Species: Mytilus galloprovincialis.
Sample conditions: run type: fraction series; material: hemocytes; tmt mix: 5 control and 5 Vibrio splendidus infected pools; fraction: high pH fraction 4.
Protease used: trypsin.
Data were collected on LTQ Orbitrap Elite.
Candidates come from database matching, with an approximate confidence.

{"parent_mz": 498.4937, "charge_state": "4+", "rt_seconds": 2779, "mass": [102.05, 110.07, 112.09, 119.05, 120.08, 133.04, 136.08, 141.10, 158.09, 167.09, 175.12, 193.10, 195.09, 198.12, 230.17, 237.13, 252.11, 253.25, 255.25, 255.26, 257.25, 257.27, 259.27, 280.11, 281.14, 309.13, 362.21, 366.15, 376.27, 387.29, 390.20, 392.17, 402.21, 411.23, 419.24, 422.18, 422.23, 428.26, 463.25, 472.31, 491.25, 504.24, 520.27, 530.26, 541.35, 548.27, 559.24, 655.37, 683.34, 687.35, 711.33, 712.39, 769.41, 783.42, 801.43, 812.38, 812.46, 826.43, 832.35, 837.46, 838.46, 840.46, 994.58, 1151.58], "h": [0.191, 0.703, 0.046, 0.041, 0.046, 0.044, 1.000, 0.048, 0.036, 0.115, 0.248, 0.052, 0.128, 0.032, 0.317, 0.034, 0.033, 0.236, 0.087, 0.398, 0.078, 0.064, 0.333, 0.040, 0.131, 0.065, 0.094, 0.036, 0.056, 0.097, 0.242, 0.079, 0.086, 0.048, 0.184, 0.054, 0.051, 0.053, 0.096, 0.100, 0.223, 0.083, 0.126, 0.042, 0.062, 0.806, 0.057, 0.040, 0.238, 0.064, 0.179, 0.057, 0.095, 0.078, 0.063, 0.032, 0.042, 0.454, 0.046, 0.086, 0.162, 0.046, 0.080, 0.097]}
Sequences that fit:
#1 [+229.1629]-C[+57.0215]TGYEGGGHGGGPRPFR 0.99
PTMs: a TMT 6/10/11-plex tag on the N-terminus and carbamidomethylation on C1
Calculated monoisotopic mass: 1989.9431 Da
Matched intensity: 67%
Taxon: Mytilus galloprovincialis
Precursor neutral mass: 1989.946 Da
Explained peaks:
| m/z | ion |
|---|---|
| 102.05 | immonium E |
| 110.07 | immonium H |
| 112.09 | immonium R-NH3 |
| 120.08 | immonium F |
| 133.04 | immonium C(cam) |
| 136.08 | immonium Y |
| 158.09 | y1-NH3 |
| 167.09 | internal GH-CO |
| 175.12 | y1 |
| 195.09 | internal GH |
| 230.17 | whole tag |
| 252.11 | internal GGH |
| 309.13 | internal GGGH |
| 362.21 | a1 |
| 390.20 | b1 |
| 402.21 | y3-NH3 |
| 419.24 | y3 |
| 422.23 | y8 2+ |
| 463.25 | a2 |
| 491.25 | b2 |
| 520.27 | a3 |
| 530.26 | b3-H2O |
| 548.27 | b3 |
| 655.37 | y5-NH3 |
| 683.34 | a4 |
| 711.33 | b4 |
| 712.39 | y6-NH3 |
| 769.41 | y7-NH3 |
| 826.43 | y8-NH3 |
| 1151.58 | y12 |